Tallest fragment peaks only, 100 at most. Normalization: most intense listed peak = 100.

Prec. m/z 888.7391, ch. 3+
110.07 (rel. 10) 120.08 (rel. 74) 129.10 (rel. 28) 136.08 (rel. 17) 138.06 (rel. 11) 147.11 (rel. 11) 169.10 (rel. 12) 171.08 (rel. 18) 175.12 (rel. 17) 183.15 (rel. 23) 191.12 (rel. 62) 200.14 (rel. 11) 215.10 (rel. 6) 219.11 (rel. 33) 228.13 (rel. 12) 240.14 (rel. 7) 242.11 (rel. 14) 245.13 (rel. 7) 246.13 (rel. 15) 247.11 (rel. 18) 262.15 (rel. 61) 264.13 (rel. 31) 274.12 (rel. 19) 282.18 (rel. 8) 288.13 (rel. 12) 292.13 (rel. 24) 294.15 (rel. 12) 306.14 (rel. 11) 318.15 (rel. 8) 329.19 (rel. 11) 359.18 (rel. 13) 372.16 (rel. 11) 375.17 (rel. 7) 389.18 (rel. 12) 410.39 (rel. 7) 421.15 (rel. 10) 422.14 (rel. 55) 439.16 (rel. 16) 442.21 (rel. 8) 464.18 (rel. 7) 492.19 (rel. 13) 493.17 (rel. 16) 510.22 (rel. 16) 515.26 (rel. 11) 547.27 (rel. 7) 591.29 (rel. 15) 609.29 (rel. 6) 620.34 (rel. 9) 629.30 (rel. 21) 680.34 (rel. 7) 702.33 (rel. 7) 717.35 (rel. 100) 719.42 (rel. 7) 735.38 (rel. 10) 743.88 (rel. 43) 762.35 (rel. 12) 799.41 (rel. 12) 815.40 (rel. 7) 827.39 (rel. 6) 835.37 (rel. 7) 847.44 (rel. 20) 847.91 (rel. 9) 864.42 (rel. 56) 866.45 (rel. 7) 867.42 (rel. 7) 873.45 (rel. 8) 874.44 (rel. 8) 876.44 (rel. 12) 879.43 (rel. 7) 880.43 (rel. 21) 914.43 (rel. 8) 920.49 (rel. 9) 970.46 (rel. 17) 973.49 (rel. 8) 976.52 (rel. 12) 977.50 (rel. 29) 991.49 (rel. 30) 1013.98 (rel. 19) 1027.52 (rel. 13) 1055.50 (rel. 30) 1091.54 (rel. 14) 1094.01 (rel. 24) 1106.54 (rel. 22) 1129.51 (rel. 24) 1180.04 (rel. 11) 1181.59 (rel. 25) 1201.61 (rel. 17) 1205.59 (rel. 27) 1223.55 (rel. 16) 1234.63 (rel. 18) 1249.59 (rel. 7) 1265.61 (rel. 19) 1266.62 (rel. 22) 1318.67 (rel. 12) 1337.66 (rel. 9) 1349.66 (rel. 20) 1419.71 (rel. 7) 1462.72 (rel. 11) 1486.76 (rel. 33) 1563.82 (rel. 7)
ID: AFSTAC[+57.0215]SGMGMTLDKEIFPAATDSR, very high
Mods: carbamidomethylation on C6
Chemical formula: C112H178N30O39S3
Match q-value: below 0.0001
Residues the ladder does not order: A1-F2, A5-C6, G8-M9, M11-L13, P19-A21, T22-D23
Peak identities: 175.12 = y1; 262.15 = y2; 717.35 = y7; 359.18 = y7^2; 864.42 = y8; 977.50 = y9; 1106.54 = y10; 1234.63 = y11; 1349.66 = y12; 847.91 = y15^2; 876.44 = y16^2; 970.46 = y18^2; 1013.98 = y19^2; 1129.51 = y21^2; 1180.04 = y22^2; 1223.55 = y23^2; 219.11 = b2; 306.14 = b3; 1094.01 = b21^2; 245.13 = y2-NH3; 867.42 = y16-H2O^2; 288.13 = b3-H2O; 389.18 = b4-H2O; 191.12 = a2; 240.14 = int. PAA; 120.08 = immonium F
Looks chimeric with: QYM[+15.9949]APLPMFAVTDM[+15.9949]K, charge 2, m/z 887.91; its peaks: 147.11 = y1; 292.13 = b2; 294.15 = y2; 439.16 = b3; 510.22 = y4; 827.39 = y7; 1265.61 = b11

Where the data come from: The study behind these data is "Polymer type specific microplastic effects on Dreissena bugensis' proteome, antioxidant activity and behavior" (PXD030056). Taxon: Dreissena rostriformis bugensis. Sample conditions: material: digestive gland. The peptides come from proteins digested with trypsin. What were the spectra measured on? Q Exactive HF-X.